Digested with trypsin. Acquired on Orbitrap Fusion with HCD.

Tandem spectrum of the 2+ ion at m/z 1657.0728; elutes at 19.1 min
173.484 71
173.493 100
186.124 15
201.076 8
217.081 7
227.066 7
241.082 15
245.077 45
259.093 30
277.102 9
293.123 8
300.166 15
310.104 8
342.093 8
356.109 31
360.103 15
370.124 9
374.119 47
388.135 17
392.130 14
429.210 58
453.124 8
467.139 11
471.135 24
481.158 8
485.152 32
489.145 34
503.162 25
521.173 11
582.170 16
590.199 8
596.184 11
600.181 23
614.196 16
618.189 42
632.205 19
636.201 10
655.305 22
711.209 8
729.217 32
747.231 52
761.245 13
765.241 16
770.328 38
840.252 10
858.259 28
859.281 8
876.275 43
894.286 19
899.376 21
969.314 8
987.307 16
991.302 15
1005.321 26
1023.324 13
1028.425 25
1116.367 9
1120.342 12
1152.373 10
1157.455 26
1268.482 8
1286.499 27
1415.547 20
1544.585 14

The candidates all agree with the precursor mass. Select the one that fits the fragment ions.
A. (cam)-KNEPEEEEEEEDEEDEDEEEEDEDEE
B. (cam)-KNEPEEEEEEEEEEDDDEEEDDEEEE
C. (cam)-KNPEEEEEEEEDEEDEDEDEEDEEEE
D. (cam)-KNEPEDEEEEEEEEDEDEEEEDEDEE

D, peptide (cam)-KNEPEDEEEEEEEEDEDEEEEDEDEE. Matches (b and y ions) = 13 for A, 9 for B, 7 for C and 19 for D.

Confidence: strong, 90%
Annotation: 186.124 [b1] | 217.081 [int ED-CO] | 227.066 [int ED-H2O] | 245.077 [int ED] | 259.093 [y2-H2O] | 277.102 [y2] | 300.166 [b2] | 342.093 [int DED-H2O] | 360.103 [int DED] | 370.124 [int EEE-H2O] | 374.119 [y3-H2O] | 388.135 [int EEE] | 392.130 [y3] | 429.210 [b3] | 489.145 [int EDED] | 503.162 [y4-H2O] | 521.173 [y4] | 618.189 [y5-H2O] | 636.201 [y5] | 655.305 [b5] | 747.231 [y6-H2O] | 765.241 [y6] | 770.328 [b6] | 876.275 [y7-H2O] | 894.286 [y7] | 899.376 [b7] | 1005.321 [y8-H2O] | 1023.324 [y8] | 1028.425 [b8] | 1152.373 [y9] | 1157.455 [b9] | 1268.482 [b10-H2O] | 1286.499 [b10] | 1415.547 [b11] | 1544.585 [b12]